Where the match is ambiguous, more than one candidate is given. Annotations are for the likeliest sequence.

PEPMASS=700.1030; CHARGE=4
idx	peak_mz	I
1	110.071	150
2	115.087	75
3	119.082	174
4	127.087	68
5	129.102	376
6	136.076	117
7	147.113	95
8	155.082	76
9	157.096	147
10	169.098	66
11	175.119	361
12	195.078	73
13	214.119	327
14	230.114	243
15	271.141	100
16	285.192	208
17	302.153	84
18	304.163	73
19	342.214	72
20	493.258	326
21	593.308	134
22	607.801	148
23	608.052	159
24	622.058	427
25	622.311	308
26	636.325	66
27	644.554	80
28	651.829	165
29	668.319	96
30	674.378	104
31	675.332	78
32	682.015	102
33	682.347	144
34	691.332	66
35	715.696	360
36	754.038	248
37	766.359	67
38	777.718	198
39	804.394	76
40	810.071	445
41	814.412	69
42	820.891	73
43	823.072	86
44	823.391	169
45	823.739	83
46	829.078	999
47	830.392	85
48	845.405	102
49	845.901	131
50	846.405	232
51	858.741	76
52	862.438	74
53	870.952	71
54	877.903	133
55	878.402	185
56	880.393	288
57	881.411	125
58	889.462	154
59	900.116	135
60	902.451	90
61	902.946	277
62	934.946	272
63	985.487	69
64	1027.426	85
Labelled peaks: 175.119 is y1 +R, 304.163 is y2 +E, 493.258 is y8++, 593.308 is y10++ +AE, 889.462 is y15++, 636.325 is y16+++ +E, 682.015 is y17+++ +H, 715.696 is y18+++ +T, 754.038 is y19+++ +D, 777.718 is y20+++ +A, 810.071 is y21+++ +P, 829.078 is y22+++ +G, 900.116 is y25+++ +GGV, 675.332 is y25++++, 157.096 is b2 +VG, 214.119 is b3 +G, 814.412 is y6-NH3, 129.102 is a2, 127.087 is int. GP-CO, 155.082 is int. GP, 169.098 is int. PA, 271.141 is int. GGVG, 110.071 is immonium H, 682.347 is y17+++ iso1
Best candidate: VGGVGPADTHEPLRPEAEPGELERER
Est. probability: 0.99
Molecular formula: C118H189N37O42
Precursor mass error: +1.4 ppm
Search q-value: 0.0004
Measured neutral mass: 2796.383 Da
Order not shown by the fragments: P12-E16, A17-E18, P19-R24

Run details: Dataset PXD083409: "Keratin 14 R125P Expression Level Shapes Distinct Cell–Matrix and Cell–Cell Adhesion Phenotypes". This sample is of Homo sapiens origin. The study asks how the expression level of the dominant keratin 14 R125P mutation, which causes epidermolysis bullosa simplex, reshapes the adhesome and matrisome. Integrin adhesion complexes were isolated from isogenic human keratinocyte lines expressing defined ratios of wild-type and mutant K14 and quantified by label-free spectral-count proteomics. The protease here was trypsin. Tandem mass spectra were obtained on Q Exactive HF.